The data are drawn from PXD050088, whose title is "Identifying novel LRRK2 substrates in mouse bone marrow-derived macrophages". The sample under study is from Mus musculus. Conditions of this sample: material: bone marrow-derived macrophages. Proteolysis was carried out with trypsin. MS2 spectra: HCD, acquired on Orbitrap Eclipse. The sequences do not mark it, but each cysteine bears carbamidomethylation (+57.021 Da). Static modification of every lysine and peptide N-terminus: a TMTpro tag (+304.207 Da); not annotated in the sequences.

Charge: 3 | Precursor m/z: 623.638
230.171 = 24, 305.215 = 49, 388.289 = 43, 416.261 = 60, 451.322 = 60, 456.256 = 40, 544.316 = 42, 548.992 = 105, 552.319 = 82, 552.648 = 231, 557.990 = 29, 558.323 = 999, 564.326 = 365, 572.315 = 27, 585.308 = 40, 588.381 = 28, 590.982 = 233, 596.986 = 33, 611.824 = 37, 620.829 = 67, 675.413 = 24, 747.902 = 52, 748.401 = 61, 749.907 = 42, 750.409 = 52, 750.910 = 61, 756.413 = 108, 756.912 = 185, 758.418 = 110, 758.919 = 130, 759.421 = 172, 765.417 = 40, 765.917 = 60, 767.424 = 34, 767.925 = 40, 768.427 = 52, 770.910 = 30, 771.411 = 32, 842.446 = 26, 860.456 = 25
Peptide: S(+79.97)RS(+79.97)QDRSHK
ID confidence: 75%
Other candidates: S(+79.97)RSQDRS(+79.97)HK (prob. 10%)
These differ only in where the modification sits.
Organism: Mus musculus
Assigned peaks for the first candidate: 451.322 y1 +K, 588.381 y2 +H, 675.413 y3 +S, 416.261 y4^2 +R, 572.315 y7-H3PO4^2, 590.982 prec-H3PO4^3, 305.215 whole tag